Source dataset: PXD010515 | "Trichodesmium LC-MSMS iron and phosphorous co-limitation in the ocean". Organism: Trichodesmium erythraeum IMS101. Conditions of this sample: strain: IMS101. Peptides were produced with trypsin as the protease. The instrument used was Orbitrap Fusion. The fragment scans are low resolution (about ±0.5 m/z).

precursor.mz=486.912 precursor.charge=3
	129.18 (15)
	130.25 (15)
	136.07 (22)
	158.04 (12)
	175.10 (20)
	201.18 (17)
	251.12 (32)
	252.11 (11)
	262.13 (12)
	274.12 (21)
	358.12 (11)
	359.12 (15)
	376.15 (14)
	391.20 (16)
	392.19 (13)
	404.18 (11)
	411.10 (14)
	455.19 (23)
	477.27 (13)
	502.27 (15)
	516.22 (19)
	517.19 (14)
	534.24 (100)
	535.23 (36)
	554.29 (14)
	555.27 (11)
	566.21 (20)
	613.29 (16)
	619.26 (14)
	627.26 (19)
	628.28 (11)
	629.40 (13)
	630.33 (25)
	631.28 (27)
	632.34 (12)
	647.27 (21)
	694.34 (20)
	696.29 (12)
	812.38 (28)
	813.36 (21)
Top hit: KYVYEELGTNSR (0.99)
Modifications: none; Molecular formula: C64H99N17O22; Theoretical neutral mass: 1457.7151 Da; Share of listed intensity explained: 52%; Cleavages seen: 8 of 11; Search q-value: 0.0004; Protein match: DegT/DnrJ/EryC1/StrS aminotransferase (Tery_2694, Q111E1); Location: 221-232; Neutral mass: 1457.714 Da
Assigned peaks:
	129.18 (15) ?
	130.25 (15) ?
	136.07 (22) immonium Y
	158.04 (12) y1-NH3
	175.10 (20) y1
	201.18 (17) ?
	251.12 (32) ?
	252.11 (11) ?
	262.13 (12) y2
	274.12 (21) b2-H2O
	358.12 (11) y3-H2O
	359.12 (15) y3-NH3
	376.15 (14) y3
	391.20 (16) b3
	392.19 (13) ?
	404.18 (11) ?
	411.10 (14) ?
	455.19 (23) ?
	477.27 (13) y4
	502.27 (15) ?
	516.22 (19) y5-H2O
	517.19 (14) ?
	534.24 (100) y5
	535.23 (36) y5 13C
	554.29 (14) b4
	555.27 (11) ?
	566.21 (20) ?
	613.29 (16) ?
	619.26 (14) ?
	627.26 (19) ?
	628.28 (11) ?
	629.40 (13) ?
	630.33 (25) y6-NH3
	631.28 (27) ?
	632.34 (12) ?
	647.27 (21) y6
	694.34 (20) ?
	696.29 (12) ?
	812.38 (28) b6
	813.36 (21) ?